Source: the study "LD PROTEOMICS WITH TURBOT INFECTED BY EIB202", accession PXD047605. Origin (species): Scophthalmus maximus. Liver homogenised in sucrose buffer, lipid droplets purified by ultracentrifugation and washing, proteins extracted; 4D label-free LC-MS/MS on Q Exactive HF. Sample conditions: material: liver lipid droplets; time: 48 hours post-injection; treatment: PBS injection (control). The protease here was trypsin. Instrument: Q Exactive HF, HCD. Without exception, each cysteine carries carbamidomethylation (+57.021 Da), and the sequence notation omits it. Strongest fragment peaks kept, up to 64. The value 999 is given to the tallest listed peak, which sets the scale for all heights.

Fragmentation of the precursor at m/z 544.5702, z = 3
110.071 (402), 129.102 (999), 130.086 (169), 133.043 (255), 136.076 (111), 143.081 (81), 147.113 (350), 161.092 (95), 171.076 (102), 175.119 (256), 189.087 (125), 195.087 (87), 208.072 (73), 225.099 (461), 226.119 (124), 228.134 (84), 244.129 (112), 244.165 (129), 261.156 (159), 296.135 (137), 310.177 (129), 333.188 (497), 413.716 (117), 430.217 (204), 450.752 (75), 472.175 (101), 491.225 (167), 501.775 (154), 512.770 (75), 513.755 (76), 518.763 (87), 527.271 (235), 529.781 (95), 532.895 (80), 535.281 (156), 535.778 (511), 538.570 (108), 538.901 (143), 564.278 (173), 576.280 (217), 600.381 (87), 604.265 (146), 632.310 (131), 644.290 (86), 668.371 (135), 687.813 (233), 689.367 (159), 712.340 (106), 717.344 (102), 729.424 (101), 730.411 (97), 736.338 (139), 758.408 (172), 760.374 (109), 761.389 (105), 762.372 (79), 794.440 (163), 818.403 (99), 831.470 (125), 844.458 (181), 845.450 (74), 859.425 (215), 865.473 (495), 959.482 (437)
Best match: CPSCTAEHLATCPK
Conf.: 0.99
Share of listed intensity explained: 35% | Bond coverage: 10 of 13 | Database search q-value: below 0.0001 | Neutral mass: 1630.689 Da | Order not fixed by the main ion series: A6-E7, A10-C12
Assignments: 147.113 y1 | 244.165 y2 | 576.280 y5 | 689.367 y6 | 413.716 y7^2 | 513.755 y9^2 | 564.278 y10^2 | 644.290 y11^2 | 687.813 y12^2 | 736.338 y13^2 | 491.225 y13^3 | 472.175 b8^2 | 129.102 y1-H2O | 130.086 y1-NH3 | 133.043 a1 | 538.570 precursor-H2O^3 | 538.901 precursor-NH3^3 | 110.071 immonium H
Apparently also in the isolation window: KDDEVQVVR (2+, m/z 544.29): 175.119 y1 | 244.129 b2 | 600.381 y5 | 729.424 y6 | 844.458 y7 | 959.482 y8